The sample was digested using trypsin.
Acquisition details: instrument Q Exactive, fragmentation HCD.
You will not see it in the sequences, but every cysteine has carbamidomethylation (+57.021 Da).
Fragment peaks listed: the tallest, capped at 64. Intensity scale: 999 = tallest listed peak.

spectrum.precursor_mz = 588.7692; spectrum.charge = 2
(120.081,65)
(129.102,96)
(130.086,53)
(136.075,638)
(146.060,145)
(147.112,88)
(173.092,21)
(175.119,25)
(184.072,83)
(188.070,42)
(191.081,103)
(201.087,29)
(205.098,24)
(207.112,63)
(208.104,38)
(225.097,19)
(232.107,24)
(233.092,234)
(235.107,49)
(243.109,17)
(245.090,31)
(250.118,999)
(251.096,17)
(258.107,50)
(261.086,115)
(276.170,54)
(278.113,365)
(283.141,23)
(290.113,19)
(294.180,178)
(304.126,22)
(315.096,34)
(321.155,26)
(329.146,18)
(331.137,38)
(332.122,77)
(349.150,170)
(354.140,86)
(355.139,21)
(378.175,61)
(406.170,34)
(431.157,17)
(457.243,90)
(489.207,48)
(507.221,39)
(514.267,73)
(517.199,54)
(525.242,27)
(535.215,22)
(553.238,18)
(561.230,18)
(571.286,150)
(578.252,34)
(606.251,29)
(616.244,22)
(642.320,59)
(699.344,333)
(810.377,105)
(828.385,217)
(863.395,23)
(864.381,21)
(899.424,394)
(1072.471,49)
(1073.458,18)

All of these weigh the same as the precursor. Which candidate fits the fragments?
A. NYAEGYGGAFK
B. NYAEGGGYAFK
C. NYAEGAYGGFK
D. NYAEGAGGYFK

Choose D, NYAEGAGGYFK. A count of matched b and y ions gives 9 for A, 9 for B, 11 for C and 13 for D.

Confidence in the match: 99%
Explained peaks:
Imm-F: 120.08
y1-H2O: 129.10
y1-NH3: 130.09
Imm-Y: 136.08
y1: 147.11
internal-AE-CO: 173.09
internal-AE: 201.09
internal-YA-CO: 207.11
internal-YA: 235.11
internal-GAGG: 243.11
a2: 250.12
internal-AEG: 258.11
b2-NH3: 261.09
y2-H2O: 276.17
b2: 278.11
y2: 294.18
a3: 321.16
internal-AEGA: 329.15
b3-H2O: 331.14
b3-NH3: 332.12
b3: 349.15
y3: 457.24
a5: 507.22
y4: 514.27
b5-H2O: 517.20
b5: 535.22
y5: 571.29
a6: 578.25
b6: 606.25
y6: 642.32
y7: 699.34
y8-H2O: 810.38
y8: 828.39
y9: 899.42